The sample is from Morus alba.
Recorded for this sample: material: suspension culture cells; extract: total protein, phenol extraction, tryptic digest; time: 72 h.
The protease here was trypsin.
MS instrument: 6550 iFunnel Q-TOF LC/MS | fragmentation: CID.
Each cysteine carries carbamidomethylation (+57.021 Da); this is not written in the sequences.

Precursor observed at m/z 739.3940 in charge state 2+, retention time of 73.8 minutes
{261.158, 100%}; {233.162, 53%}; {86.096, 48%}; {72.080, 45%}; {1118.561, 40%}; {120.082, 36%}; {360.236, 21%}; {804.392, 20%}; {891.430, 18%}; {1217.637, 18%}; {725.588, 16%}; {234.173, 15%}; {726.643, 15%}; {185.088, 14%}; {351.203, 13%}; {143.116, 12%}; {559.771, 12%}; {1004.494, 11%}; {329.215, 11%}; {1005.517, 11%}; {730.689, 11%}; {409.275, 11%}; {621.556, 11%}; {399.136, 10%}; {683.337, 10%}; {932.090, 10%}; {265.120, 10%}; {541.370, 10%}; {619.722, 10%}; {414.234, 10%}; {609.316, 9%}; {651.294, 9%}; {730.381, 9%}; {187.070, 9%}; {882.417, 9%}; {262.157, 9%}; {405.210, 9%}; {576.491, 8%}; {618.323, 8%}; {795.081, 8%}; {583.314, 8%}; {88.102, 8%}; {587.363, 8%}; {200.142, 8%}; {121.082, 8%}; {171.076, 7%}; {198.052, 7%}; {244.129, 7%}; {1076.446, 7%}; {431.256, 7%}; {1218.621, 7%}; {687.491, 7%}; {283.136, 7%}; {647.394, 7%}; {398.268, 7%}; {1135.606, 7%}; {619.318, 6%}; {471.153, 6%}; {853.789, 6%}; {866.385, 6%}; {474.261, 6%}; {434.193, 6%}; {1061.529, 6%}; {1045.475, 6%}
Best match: IFVGGLSWNVTER
Conf.: 0.99
Mods: none
Chemical formula: C68H104N18O19
Calculated mass: 1476.7725 Da
Explained intensity: 48%
Cleavages seen: 7 of 12
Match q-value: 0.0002
Protein: Glycine-rich RNA-binding, abscisic acid-inducible protein (L484_017027, W9RWS5)
Residues: 9-21
Stretches of unproven order: I1-F2, G5-L6, N9-V10, T11-R13
Ion assignments: {"y3": 405.210, "y5": 618.323, "y6": 804.392, "y7": 891.430, "y9": 1061.529, "y10": 1118.561, "y11": 1217.637, "y11(2+)": 609.316, "b2": 261.158, "b6": 587.363, "a2": 233.162, "p-H2O(2+)": 730.381, "immonium V": 72.080, "immonium L/I": 86.096, "immonium F": 120.082}